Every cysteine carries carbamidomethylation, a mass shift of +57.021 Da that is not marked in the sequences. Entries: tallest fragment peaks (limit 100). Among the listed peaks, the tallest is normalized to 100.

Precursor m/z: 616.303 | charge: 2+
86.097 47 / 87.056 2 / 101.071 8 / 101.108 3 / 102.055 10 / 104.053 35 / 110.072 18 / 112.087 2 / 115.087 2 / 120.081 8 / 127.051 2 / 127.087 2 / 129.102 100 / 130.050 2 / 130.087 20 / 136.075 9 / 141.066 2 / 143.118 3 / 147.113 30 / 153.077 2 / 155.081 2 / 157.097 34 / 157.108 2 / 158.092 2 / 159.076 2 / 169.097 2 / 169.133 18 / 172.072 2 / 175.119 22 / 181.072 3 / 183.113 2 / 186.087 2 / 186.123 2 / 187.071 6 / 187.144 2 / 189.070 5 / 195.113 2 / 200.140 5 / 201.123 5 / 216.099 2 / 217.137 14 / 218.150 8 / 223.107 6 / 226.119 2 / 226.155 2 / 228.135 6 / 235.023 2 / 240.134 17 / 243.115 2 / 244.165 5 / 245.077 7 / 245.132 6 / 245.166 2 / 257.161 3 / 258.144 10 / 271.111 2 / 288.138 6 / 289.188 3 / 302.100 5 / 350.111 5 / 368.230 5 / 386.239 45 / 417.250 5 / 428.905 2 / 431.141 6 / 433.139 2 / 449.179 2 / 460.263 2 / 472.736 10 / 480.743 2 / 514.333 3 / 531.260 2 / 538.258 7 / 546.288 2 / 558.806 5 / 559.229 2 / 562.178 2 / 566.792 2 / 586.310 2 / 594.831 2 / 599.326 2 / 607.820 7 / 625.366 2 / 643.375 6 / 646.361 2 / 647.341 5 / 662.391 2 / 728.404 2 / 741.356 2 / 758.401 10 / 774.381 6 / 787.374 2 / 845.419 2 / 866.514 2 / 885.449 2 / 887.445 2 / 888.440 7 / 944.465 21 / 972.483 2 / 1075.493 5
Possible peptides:
1. (+43.01)-LMGEDEKPAAK 99%
Chemical formula: C51H86N14O19S
Theoretical neutral mass: 1230.5914 Da
Share of listed intensity explained: 65%
Organism: Homo sapiens
Precursor neutral mass: 1230.591 Da
Residues the ladder does not order: none
Peak assignments: {"147.113": "y1", "218.150": "y2", "289.188": "y3", "386.239": "y4", "514.333": "y5", "643.375": "y6", "758.401": "y7", "887.445": "y8", "944.465": "y9", "472.736": "y9²⁺", "538.258": "y10²⁺", "157.097": "b1", "288.138": "b2", "130.087": "y1-NH3", "200.140": "y2-H2O", "201.123": "y2-NH3", "368.230": "y4-H2O", "625.366": "y6-H2O", "129.102": "a1", "159.076": "int GE-CO", "169.097": "int PA", "187.071": "int GE", "189.070": "int MG", "226.155": "int KP", "240.134": "int PAA", "245.077": "int ED", "258.144": "int EK", "302.100": "int GED", "431.141": "int GEDE", "433.139": "int MGED", "86.097": "imm. L/I", "101.108": "imm. K", "102.055": "imm. E", "104.053": "imm. M"}

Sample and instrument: This one is from Homo sapiens. Experimental condition: material: lung tissue; clinical group: lung squamous cell carcinoma tumor; method: label-free LC-MS/MS, Q Exactive, basic reversed-phase fractionation; fraction: bRPLC fraction 08. Digestion enzyme: trypsin. The technique used to fragment the peptides was HCD.